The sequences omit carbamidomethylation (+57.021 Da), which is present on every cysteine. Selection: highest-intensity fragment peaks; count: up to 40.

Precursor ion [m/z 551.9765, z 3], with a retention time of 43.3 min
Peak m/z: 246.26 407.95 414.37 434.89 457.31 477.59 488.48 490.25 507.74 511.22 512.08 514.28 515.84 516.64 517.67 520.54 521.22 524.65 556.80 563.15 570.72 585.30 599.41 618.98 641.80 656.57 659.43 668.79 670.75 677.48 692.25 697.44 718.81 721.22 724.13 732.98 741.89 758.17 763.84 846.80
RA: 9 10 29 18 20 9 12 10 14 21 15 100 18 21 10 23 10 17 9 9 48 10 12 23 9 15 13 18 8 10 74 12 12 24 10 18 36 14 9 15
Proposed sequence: GNVTIKLWDIGGQPR
Estimated confidence: 95%
PTMs: none
Elemental formula: C74H120N22O21
Calculated mass: 1652.8998 Da
Share of listed intensity explained: 42%
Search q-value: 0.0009
Precursor neutral mass: 1652.908 Da
Residues the ladder does not order: G1-N2, V3-T4, I5-K6, L7-I10, G12-R15
Fragment matches: [(514.28, "y5+"), (521.22, "y9++"), (641.80, "y11++"), (741.89, "y13++"), (570.72, "b10++"), (599.41, "b11++"), (618.98, "b12-H2O++"), (585.30, "y10++ or a6+"), (692.25, "y12++ or b13++")]

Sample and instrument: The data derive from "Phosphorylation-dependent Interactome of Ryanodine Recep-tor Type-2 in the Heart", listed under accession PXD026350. This one is from Mus musculus. Sample details: material: heart ventricle lysate. Cleavage enzyme: trypsin. MS instrument: LTQ Orbitrap Discovery | fragmentation: CID. Fragment masses are of low resolution, good to about 0.5 m/z.